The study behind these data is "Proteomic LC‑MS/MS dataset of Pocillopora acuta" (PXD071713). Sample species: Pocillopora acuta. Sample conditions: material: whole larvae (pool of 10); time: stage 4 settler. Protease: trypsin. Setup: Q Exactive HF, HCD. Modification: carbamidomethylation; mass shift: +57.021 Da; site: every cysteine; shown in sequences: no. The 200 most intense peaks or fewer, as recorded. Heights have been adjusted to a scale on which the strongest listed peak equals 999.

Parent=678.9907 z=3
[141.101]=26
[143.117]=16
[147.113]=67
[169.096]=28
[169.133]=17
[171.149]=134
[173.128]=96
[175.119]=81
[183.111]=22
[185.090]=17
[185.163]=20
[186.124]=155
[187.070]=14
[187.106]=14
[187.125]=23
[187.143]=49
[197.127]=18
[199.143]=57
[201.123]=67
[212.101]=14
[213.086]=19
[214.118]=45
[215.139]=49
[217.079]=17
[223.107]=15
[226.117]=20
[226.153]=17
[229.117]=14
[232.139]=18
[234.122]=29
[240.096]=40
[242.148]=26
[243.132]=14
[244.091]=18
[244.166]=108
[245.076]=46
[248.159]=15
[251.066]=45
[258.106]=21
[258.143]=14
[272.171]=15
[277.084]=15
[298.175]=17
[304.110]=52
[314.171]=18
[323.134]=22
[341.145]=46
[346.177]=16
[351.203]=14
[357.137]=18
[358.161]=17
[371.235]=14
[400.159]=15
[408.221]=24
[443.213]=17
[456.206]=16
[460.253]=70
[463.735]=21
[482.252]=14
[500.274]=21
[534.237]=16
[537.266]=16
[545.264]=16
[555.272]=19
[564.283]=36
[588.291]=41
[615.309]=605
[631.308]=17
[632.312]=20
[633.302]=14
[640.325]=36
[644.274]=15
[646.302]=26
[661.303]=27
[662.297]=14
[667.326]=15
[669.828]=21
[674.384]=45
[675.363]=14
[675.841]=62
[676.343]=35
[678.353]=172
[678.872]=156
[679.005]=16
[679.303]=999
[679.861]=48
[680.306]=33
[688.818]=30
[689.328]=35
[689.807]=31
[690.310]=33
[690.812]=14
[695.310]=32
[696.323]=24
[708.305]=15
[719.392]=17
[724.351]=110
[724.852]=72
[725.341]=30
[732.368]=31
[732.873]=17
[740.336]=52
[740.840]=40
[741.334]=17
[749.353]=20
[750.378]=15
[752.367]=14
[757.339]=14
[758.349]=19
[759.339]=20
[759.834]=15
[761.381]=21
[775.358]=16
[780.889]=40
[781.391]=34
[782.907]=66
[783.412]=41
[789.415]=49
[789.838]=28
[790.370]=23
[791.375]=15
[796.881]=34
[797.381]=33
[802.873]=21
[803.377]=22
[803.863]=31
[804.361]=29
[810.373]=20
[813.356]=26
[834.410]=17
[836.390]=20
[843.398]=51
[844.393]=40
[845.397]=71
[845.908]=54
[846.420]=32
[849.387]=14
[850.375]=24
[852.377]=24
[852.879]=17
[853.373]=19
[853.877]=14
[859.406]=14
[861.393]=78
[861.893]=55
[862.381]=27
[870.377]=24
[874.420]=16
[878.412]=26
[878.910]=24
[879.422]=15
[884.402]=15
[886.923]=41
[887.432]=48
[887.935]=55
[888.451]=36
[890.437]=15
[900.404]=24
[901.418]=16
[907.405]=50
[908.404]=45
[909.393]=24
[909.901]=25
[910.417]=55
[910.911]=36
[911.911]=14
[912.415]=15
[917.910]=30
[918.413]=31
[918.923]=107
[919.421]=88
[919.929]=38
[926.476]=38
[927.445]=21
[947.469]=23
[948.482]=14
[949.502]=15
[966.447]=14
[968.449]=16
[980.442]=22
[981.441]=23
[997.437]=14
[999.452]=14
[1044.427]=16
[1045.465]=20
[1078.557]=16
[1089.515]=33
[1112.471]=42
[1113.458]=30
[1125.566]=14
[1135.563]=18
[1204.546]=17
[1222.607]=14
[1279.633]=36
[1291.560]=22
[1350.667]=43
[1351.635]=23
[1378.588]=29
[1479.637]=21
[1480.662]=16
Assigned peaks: 171.149 [a(2)]; 175.119 [y(1)]; 199.143 [b(2)]; 298.175 [LPS internal]; 314.171 [b(3)]; 346.177 [y(3)-NH3]; 358.161 [DEL internal]; 443.213 [b(4)]; 460.253 [y(4)]; 463.735 [y(8)++]; 545.264 [y(9)++]; 646.302 [y(11)++]; 674.384 [y(6)]; 689.807 [y(12)++]; 690.310 [y(12)++ M+1]; 690.812 [y(12)++ M+2]; 740.336 [y(13)++]; 740.840 [y(13)++ M+1]; 789.415 [y(7)]; 796.881 [y(14)++]; 797.381 [y(14)++ M+1]; 861.393 [y(15)++]; 861.893 [y(15)++ M+1]; 910.417 [y(16)-NH3++]; 910.911 [y(16)-NH3++ M+1]; 918.923 [y(16)++]; 919.421 [y(16)++ M+1]; 919.929 [y(16)++ M+2]; 926.476 [y(8)]; 968.449 [y(17)++]; 1089.515 [y(9)]; 1204.546 [y(10)]
Peptide: VVDELTSSDYHDTLPSTR (very strong)
Mods: none; Elemental formula: C86H135N23O34; Error: -1.9 ppm; Bonds covered: 14 of 17; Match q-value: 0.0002; Measured neutral mass: 2033.950 Da